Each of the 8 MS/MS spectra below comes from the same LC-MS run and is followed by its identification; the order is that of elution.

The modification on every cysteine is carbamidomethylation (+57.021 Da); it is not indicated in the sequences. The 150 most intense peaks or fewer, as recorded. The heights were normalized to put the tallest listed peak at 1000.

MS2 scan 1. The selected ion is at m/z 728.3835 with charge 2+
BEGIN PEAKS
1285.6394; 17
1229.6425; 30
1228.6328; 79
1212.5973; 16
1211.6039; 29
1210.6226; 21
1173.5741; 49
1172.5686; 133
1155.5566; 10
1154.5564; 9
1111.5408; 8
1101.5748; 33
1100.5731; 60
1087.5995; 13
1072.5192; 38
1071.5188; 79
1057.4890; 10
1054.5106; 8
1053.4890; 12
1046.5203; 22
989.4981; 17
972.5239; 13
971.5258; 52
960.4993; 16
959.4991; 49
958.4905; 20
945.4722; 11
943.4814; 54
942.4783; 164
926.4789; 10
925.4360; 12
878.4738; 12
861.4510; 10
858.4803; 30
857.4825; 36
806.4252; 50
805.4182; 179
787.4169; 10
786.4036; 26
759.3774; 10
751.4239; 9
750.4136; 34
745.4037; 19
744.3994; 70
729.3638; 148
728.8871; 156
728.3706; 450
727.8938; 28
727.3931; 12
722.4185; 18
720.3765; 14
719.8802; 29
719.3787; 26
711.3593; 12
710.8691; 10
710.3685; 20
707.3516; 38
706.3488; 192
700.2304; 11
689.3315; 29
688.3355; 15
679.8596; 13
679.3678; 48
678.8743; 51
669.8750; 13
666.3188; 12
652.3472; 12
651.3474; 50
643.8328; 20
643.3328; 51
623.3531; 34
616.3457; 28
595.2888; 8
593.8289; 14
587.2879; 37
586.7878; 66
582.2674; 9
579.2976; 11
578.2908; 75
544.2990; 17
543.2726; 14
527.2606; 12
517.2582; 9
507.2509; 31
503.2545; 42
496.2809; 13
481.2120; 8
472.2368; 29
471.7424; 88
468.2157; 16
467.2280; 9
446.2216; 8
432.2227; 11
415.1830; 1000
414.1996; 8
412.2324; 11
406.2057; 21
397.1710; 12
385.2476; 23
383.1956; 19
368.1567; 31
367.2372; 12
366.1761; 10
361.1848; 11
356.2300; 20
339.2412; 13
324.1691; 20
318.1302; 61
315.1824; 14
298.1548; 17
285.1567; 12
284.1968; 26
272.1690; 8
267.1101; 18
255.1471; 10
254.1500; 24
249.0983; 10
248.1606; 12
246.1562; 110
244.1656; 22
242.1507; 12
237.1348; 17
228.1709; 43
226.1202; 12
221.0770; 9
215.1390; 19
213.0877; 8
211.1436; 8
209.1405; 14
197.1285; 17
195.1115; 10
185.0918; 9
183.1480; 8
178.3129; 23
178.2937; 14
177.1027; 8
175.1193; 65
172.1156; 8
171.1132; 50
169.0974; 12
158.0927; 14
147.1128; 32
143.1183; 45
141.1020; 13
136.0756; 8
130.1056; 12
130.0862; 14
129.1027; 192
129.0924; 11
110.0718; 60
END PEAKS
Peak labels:
175.12  y1 +R
406.21  y4 +GSS
507.25  y5 +T
578.29  y6 +A
706.35  y7 +Q
805.42  y8 +V
942.48  y9 +H
471.74  y9++
1071.52  y10 +E
1172.57  y11 +T
586.79  y11++
643.33  y12++ +I
171.11  b2 +GL
284.20  b3 +I
385.25  b4 +T
651.35  b6 +EH
750.41  b7 +V
878.47  b8 +Q
158.09  y1-NH3
688.34  y7-H2O
527.26  y10-H2O++
1154.56  y11-H2O
367.24  b4-H2O
496.28  b5-H2O
861.45  b8-NH3
143.12  a2
623.35  a6
722.42  a7
719.38  precursor-H2O++
366.18  internal-EHV
368.16  internal-TEH
467.23  internal-TEHV
110.07  immonium H
172.12  b2 13C
579.30  y6 13C
587.29  y11++ 13C
643.83  y12++ 13C
652.35  b6 13C
707.35  y7 13C
719.88  precursor-H2O++ 13C
720.38  precursor-H2O++ 13C2
751.42  b7 13C
806.43  y8 13C
943.48  y9 13C
1072.52  y10 13C
1155.56  y11-H2O 13C
1173.57  y11 13C
Plausible peptides:
#1 GLITEHVQATGSSR - 0.99
Precursor mass error: +3.2 ppm

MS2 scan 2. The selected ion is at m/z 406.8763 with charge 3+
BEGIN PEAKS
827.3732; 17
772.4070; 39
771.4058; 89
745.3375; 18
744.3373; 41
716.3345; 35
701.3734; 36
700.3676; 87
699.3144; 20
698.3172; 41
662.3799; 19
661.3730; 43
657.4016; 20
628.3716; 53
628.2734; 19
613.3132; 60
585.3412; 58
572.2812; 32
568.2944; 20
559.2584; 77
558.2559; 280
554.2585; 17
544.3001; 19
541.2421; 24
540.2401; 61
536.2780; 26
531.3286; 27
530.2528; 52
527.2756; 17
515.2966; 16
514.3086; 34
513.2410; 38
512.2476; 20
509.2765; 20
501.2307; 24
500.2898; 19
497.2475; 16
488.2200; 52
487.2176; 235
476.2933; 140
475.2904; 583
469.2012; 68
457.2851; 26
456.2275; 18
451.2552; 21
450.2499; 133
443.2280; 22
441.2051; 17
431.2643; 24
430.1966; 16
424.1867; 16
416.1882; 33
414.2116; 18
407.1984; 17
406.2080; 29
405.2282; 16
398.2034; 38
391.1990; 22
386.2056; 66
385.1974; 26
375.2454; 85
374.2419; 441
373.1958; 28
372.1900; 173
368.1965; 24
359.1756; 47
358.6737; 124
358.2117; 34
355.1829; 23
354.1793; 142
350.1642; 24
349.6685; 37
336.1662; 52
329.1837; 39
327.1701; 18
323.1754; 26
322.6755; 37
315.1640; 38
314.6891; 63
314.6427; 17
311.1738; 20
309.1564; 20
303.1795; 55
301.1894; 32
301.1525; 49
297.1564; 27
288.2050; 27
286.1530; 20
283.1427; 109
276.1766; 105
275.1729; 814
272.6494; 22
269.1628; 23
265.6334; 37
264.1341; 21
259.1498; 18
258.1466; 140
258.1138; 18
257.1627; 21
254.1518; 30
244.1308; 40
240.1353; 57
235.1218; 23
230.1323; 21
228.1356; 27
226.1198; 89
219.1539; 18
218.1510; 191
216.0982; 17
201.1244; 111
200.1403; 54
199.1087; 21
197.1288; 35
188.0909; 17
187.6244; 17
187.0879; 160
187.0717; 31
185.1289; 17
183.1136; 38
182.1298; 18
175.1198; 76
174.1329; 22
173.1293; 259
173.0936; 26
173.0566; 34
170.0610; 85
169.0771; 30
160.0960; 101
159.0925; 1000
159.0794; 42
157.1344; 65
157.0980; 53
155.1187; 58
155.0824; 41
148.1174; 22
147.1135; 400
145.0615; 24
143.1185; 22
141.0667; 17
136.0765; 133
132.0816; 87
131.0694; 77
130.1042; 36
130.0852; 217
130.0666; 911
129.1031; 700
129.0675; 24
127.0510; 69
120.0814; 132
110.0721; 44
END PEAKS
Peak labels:
147.11  y1 +K
218.15  y2 +A
275.17  y3 +G
374.24  y4 +V
187.62  y4++
475.29  y5 +T
661.37  y6 +W
173.06  b2 +GD
301.15  b3 +K
372.19  b4 +A
487.22  b5 +D
558.26  b6 +A
744.34  b7 +W
129.10  y1-H2O
130.09  y1-NH3
200.14  y2-H2O
201.12  y2-NH3
257.16  y3-H2O
258.15  y3-NH3
322.68  y6-NH3++
283.14  b3-H2O
354.18  b4-H2O
540.24  b6-H2O
827.37  b8-H2O
145.06  a2
129.07  internal-GA
157.10  internal-VG
187.07  internal-AD
228.14  internal-VGA
244.13  internal-DK
329.18  internal-TVGA
359.18  internal-AWT
386.21  internal-KADA
430.20  internal-DKAD
159.09  immonium W
148.12  y1 13C
160.10  immonium W 13C
219.15  y2 13C
259.15  y3-NH3 13C
276.18  y3 13C
323.18  y6-NH3++ 13C
355.18  b4-H2O 13C
373.20  b4 13C
375.25  y4 13C
476.29  y5 13C
488.22  b5 13C
541.24  b6-H2O 13C
559.26  b6 13C
662.38  y6 13C
745.34  b7 13C
Plausible peptides:
#1 GDKADAWTVGAK - 0.99
Precursor mass error: +2.5 ppm

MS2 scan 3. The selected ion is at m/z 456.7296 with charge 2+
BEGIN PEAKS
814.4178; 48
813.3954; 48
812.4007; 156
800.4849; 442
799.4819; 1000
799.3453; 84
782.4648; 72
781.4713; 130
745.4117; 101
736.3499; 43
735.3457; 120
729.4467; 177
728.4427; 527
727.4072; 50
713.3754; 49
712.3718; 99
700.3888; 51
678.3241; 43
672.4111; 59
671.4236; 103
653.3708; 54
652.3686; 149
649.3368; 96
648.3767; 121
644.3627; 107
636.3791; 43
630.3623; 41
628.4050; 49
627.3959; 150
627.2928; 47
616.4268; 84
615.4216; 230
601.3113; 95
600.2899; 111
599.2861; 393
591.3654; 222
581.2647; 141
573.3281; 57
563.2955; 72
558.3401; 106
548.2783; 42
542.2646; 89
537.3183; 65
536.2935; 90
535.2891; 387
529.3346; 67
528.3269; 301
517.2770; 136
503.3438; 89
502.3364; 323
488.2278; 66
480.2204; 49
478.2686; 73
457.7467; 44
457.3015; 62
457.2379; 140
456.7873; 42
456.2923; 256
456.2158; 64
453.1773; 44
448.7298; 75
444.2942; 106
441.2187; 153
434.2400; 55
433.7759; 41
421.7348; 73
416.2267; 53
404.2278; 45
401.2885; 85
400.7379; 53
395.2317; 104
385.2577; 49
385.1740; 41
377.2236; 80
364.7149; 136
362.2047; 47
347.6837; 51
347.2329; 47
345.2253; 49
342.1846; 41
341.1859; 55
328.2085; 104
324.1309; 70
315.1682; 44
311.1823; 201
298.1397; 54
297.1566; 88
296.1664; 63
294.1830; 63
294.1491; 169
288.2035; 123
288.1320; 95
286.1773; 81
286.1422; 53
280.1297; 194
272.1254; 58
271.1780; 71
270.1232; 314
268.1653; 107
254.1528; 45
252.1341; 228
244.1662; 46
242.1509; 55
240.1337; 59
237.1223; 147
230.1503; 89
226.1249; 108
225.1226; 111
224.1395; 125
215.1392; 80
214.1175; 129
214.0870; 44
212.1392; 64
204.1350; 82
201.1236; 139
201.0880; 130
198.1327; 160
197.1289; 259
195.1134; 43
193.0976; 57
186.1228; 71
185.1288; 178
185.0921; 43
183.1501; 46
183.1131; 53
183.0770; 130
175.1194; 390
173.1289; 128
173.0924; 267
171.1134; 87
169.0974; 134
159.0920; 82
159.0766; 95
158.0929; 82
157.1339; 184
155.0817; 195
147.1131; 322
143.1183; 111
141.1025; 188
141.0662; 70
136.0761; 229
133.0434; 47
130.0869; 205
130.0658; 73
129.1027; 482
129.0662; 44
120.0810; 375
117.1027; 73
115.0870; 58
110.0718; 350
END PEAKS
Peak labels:
147.11  y1 +K
294.15  y2 +M[Oxidation]
441.22  y3 +F
542.26  y4 +T
599.29  y5 +G
712.37  y6 +L
201.09  b2 +EA
129.10  y1-H2O
130.09  y1-NH3
230.15  y2-CH4SO
478.27  y4-CH4SO
535.29  y5-CH4SO
648.38  y6-CH4SO
347.68  y6-H2O++
183.08  b2-H2O
173.09  a2
286.18  a3
120.08  immonium F
536.29  y5-CH4SO 13C
600.29  y5 13C
713.38  y6 13C
Plausible peptides:
#1 EALGTFM[Oxidation]K - 0.99
Precursor mass error: +2.6 ppm

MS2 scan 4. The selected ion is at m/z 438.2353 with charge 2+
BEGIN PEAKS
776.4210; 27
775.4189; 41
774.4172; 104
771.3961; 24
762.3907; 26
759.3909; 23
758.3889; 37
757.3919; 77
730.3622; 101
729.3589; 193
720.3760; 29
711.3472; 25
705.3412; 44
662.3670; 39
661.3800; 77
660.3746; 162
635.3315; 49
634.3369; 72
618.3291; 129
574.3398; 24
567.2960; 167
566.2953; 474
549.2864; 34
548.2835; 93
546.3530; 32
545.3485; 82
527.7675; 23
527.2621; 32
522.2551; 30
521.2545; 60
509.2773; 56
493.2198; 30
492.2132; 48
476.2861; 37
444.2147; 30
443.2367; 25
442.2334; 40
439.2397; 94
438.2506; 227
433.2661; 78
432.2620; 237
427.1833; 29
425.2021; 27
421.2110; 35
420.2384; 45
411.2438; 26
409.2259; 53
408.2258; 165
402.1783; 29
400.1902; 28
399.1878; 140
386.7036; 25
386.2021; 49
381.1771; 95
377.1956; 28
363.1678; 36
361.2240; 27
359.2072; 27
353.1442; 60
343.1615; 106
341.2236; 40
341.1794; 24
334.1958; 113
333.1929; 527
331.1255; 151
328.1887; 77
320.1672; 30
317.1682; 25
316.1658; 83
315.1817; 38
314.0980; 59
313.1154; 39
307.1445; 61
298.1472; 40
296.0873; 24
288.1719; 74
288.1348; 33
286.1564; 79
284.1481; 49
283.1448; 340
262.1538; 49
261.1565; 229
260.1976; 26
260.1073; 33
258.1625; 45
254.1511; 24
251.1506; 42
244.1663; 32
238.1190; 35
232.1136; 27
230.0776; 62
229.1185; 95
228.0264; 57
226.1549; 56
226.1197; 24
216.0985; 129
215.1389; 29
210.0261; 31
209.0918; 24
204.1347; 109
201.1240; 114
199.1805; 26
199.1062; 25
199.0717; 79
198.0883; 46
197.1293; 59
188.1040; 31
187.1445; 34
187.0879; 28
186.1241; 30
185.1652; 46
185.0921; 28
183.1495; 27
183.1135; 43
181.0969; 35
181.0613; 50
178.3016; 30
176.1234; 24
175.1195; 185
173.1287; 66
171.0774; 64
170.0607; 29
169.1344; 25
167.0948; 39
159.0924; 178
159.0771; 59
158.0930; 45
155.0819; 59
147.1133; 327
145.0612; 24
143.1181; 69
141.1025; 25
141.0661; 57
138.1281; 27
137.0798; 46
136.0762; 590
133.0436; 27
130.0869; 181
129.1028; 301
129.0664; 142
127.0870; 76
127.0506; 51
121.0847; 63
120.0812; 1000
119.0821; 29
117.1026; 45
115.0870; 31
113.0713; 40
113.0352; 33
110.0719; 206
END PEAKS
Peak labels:
147.11  y1 +K
333.19  y2 +W
432.26  y3 +V
545.35  y4 +I
660.37  y5 +D
774.42  y6 +N
216.10  b2 +TN
331.13  b3 +D
444.21  b4 +I
729.36  b6 +VW
129.10  y1-H2O
130.09  y1-NH3
315.18  y2-H2O
316.17  y2-NH3
757.39  y6-NH3
198.09  b2-H2O
199.07  b2-NH3
313.12  b3-H2O
314.10  b3-NH3
427.18  b4-NH3
711.35  b6-H2O
188.10  a2
328.19  internal-DIV
343.16  internal-NDI
442.23  internal-NDIV
159.09  immonium W
317.17  y2-NH3 13C
334.20  y2 13C
433.27  y3 13C
443.24  internal-NDIV 13C
546.35  y4 13C
661.38  y5 13C
730.36  b6 13C
758.39  y6-NH3 13C
759.39  y6-NH3 13C2
775.42  y6 13C
776.42  y6 13C2
Plausible peptides:
#1 TNDIVWK - 0.99
Precursor mass error: +1.3 ppm

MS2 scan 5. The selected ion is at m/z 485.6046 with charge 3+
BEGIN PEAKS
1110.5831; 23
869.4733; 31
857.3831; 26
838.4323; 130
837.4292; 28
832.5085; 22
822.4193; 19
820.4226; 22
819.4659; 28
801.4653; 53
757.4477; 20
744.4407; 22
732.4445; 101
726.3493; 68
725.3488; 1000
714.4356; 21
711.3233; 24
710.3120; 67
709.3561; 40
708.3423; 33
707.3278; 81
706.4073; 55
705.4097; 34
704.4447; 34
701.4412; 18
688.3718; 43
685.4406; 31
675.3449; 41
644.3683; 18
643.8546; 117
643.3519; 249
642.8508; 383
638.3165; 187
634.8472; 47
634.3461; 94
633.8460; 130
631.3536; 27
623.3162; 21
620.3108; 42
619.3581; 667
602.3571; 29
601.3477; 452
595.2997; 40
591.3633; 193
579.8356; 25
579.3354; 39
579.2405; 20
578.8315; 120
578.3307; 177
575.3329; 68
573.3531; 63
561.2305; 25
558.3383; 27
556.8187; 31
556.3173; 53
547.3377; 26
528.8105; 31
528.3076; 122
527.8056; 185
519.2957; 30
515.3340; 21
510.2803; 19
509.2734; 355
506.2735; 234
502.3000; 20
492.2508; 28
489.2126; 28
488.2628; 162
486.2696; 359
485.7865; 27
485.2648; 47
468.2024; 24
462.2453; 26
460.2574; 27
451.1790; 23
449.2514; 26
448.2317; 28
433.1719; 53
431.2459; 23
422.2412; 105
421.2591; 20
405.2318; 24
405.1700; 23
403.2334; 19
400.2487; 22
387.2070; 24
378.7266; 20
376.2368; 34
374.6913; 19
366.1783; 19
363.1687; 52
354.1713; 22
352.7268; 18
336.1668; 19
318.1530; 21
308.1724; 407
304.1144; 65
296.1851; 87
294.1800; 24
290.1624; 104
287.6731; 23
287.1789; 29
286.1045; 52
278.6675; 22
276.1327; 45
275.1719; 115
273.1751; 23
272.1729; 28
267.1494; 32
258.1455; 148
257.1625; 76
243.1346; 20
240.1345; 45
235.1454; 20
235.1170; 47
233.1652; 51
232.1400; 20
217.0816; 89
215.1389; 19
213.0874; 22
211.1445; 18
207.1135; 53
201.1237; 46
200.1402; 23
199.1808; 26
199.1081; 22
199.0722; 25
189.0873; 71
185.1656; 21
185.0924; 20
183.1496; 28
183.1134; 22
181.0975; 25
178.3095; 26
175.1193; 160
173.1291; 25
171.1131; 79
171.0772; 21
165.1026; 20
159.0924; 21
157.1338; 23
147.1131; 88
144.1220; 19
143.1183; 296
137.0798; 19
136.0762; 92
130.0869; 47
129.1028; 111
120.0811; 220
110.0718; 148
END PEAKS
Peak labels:
175.12  y1 +R
403.23  y3 +LD
502.30  y4 +V
688.37  y6 +GE
527.81  y9++ +PLR
578.33  y10++ +T
642.85  y11++ +E
171.11  b2 +GL
519.30  y9-NH3++
633.85  y11-H2O++
143.12  a2
144.12  a2 13C
528.31  y9++ 13C
528.81  y9++ 13C2
578.83  y10++ 13C
579.34  y10++ 13C2
579.84  y10++ 13C3
634.35  y11-H2O++ 13C
634.85  y11-H2O++ 13C2
643.35  y11++ 13C
643.85  y11++ 13C2
Plausible peptides:
#1 GLETPLRGEVLDR - 0.98
Precursor mass error: +2.1 ppm

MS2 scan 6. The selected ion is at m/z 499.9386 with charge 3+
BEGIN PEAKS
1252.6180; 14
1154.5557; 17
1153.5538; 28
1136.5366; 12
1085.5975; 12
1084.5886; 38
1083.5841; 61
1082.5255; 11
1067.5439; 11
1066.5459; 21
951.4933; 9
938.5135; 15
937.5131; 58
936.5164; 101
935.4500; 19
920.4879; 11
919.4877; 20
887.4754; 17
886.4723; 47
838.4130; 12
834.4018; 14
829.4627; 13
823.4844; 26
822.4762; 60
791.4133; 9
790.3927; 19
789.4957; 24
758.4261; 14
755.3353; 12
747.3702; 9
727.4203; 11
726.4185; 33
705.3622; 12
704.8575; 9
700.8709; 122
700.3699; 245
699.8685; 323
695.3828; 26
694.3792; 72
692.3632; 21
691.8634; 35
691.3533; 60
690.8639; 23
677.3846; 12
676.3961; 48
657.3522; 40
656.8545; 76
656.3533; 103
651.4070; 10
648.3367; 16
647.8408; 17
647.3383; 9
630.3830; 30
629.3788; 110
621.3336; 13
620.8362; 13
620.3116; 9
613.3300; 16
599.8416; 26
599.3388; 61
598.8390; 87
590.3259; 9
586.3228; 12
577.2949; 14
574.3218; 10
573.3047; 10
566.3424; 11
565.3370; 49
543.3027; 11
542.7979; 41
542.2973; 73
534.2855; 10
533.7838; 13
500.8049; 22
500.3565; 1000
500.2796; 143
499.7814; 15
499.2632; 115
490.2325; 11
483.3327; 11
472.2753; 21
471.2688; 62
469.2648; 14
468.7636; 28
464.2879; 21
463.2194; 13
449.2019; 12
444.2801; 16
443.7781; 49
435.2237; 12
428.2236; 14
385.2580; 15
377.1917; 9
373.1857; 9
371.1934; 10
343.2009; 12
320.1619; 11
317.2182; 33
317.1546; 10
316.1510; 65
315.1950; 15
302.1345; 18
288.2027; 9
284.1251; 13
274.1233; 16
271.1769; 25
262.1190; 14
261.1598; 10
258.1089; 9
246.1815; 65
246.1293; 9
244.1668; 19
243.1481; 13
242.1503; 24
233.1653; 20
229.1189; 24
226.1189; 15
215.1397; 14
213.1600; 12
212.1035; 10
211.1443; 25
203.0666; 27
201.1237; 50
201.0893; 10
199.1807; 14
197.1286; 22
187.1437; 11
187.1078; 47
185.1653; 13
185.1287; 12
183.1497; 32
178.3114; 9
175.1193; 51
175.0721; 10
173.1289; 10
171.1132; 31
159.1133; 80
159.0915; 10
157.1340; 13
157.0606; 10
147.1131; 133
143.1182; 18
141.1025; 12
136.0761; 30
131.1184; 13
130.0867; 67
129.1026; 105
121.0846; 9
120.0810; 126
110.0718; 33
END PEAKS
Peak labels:
147.11  y1 +K
246.18  y2 +V
317.22  y3 +A
159.11  y3++
464.29  y4 +F
565.34  y5 +T
694.38  y6 +E
822.48  y7 +K
936.52  y8 +N
468.76  y8++
1083.58  y9 +F
542.30  y9++
598.84  y10++ +L
656.35  y11++ +D
699.87  y12++ +S
187.11  b2 +VS
302.13  b3 +D
1252.62  b11
129.10  y1-H2O
130.09  y1-NH3
919.49  y8-NH3
533.78  y9-NH3++
590.33  y10-NH3++
647.84  y11-NH3++
690.86  y12-H2O++
691.35  y12-NH3++
284.13  b3-H2O
143.12  internal-AV-CO
171.11  internal-AV
175.07  internal-SD-CO
201.12  internal-DL-CO
203.07  internal-SD
229.12  internal-DL
233.17  internal-LF-CO
243.15  internal-NK
261.16  internal-LF
262.12  internal-FN
316.15  internal-SDL
320.16  internal-TFA
449.20  internal-ETFA
463.22  internal-SDLF
490.23  internal-DLFN
120.08  immonium F
121.08  immonium F 13C
317.15  internal-SDL 13C
469.26  y8++ 13C
534.29  y9-NH3++ 13C
542.80  y9++ 13C
543.30  y9++ 13C2
566.34  y5 13C
599.34  y10++ 13C
599.84  y10++ 13C2
648.34  y11-NH3++ 13C
656.85  y11++ 13C
657.35  y11++ 13C2
695.38  y6 13C
700.37  y12++ 13C
700.87  y12++ 13C2
823.48  y7 13C
920.49  y8-NH3 13C
937.51  y8 13C
938.51  y8 13C2
1084.59  y9 13C
1085.60  y9 13C2
Plausible peptides:
#1 VSDLFNKETFAVK - 0.99
Precursor mass error: +4.3 ppm

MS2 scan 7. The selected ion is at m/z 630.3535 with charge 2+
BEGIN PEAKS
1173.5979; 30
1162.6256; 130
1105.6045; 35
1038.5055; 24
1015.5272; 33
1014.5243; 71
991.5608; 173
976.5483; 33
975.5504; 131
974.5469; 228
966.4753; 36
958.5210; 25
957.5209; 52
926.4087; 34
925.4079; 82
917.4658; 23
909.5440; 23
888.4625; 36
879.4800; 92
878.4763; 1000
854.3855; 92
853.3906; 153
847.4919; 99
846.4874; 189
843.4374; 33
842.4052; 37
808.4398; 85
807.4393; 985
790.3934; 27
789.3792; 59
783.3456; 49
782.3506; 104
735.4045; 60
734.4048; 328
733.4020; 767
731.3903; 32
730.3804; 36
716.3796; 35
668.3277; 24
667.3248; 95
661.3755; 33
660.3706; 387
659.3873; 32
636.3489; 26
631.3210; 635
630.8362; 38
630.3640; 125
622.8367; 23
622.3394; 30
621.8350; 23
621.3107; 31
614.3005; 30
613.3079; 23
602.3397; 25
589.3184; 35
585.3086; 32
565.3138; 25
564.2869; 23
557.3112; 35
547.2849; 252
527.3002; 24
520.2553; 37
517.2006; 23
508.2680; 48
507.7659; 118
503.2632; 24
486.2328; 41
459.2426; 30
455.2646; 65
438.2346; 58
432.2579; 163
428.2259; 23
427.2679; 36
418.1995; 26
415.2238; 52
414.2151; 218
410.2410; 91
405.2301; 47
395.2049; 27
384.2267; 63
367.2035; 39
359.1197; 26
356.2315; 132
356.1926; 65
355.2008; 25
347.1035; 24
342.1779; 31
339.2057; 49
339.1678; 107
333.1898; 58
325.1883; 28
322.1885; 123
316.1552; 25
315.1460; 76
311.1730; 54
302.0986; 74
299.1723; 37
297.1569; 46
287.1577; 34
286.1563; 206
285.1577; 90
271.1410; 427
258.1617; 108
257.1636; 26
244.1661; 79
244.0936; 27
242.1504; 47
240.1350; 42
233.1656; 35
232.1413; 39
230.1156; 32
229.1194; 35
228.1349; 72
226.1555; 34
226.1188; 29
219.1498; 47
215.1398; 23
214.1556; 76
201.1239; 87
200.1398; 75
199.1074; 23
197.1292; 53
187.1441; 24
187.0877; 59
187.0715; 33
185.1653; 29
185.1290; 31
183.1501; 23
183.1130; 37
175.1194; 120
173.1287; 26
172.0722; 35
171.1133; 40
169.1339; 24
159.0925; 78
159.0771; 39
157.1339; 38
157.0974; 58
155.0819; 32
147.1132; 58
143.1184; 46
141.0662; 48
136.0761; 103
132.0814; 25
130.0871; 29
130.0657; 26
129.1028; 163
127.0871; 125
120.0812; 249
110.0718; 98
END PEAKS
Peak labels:
175.12  y1 +R
232.14  y2 +G
395.20  y3 +Y
565.31  y5 +AV
636.35  y6 +A
733.40  y7 +P
367.20  y7++
846.49  y8 +L
974.55  y9 +Q
286.16  b2 +VW
414.22  b3 +Q
527.30  b4 +L
716.38  y7-NH3
957.52  y9-NH3
258.16  a2
621.84  precursor-NH3++
240.14  internal-PAA
242.15  internal-AAV
339.21  internal-QLP
410.24  internal-QLPA
136.08  immonium Y
159.09  immonium W
287.16  b2 13C
622.34  precursor-NH3++ 13C
622.84  precursor-NH3++ 13C2
734.40  y7 13C
735.40  y7 13C2
847.49  y8 13C
958.52  y9-NH3 13C
975.55  y9 13C
976.55  y9 13C2
Plausible peptides:
#1 VWQLPAAVYGR - 0.90
Precursor mass error: +8.1 ppm
Likely also present: VGNLAFLDVTGR, charge 2, m/z 631.35; its peaks: b2 157.10, b3 271.14, y3 333.19, b4 384.23, y4 432.26, b5 455.26, y5 547.28, y6 660.37, y7 807.44, y8 878.48, y9 991.56, y10 1105.60, y11 1162.63

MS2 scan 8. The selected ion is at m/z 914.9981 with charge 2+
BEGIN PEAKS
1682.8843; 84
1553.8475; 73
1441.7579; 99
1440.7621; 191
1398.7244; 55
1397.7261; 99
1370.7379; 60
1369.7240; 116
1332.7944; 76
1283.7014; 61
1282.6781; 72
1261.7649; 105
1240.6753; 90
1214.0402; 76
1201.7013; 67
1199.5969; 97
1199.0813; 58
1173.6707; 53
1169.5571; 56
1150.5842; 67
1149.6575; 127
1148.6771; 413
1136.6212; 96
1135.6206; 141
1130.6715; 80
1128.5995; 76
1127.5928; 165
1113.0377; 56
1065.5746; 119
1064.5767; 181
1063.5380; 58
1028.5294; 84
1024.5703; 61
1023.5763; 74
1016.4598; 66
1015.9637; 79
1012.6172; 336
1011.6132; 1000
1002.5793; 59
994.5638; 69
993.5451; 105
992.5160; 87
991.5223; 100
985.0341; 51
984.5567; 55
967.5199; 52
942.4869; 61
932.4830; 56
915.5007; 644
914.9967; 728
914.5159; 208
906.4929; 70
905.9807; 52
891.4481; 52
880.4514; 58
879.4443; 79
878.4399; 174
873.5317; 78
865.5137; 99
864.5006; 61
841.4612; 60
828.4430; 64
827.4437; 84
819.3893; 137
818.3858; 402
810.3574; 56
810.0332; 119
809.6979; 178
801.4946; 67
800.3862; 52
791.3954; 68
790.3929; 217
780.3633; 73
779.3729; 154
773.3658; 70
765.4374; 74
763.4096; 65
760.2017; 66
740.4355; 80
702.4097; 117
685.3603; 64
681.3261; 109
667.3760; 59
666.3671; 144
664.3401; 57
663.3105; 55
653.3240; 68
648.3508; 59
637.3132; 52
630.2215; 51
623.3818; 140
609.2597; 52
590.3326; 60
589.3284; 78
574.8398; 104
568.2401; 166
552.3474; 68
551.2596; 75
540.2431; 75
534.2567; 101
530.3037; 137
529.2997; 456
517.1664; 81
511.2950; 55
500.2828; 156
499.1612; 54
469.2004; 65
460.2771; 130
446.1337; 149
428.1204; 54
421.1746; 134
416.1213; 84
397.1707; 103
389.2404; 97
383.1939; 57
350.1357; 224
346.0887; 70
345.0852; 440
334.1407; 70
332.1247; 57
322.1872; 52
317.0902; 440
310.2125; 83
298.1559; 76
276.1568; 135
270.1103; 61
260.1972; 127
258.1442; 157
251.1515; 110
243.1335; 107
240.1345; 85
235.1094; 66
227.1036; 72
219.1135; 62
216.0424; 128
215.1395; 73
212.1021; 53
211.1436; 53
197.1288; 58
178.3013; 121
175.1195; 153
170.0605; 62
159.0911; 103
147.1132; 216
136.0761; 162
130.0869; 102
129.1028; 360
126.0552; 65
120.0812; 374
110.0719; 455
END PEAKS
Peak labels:
147.11  y1 +K
276.16  y2 +E
389.24  y3 +L
460.28  y4 +A
589.33  y5 +E
702.41  y6 +L
1011.61  y9 +PLV
1148.68  y10 +H
574.84  y10++
1261.76  y11 +L
1332.79  y12 +A
740.44  y13++ +F
841.46  y15++ +SD
235.11  b2 +FS
350.14  b3 +D
568.24  b5 +FA
681.33  b6 +L
818.39  b7 +H
1028.53  b9 +PL
1127.59  b10 +V
1240.68  b11 +L
1369.72  b12 +E
685.36  b12++
1440.76  b13 +A
1553.85  b14 +L
1682.88  b15 +E
129.10  y1-H2O
130.09  y1-NH3
258.14  y2-H2O
1130.67  y10-H2O
332.12  b3-H2O
663.31  b6-H2O
800.39  b7-H2O
790.39  a7
906.49  precursor-NH3++
915.00  precursor++
211.14  internal-PL
215.14  internal-LE-CO
219.11  internal-FA
243.13  internal-LE
251.15  internal-LH
310.21  internal-PLV
322.19  internal-ALH
334.14  internal-DFA
421.17  internal-SDFA
623.38  internal-PLVLEA
110.07  immonium H
120.08  immonium F
590.33  y5 13C
791.40  a7 13C
819.39  b7 13C
915.50  precursor++ 13C
1012.62  y9 13C
1128.60  b10 13C
1370.74  b12 13C
1441.76  b13 13C
Plausible peptides:
#1 FSDFALHPLVLEALEK - 0.99
Precursor mass error: +2.5 ppm

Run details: Enzyme used for proteolysis: trypsin. Measured on Orbitrap Fusion Lumos (HCD).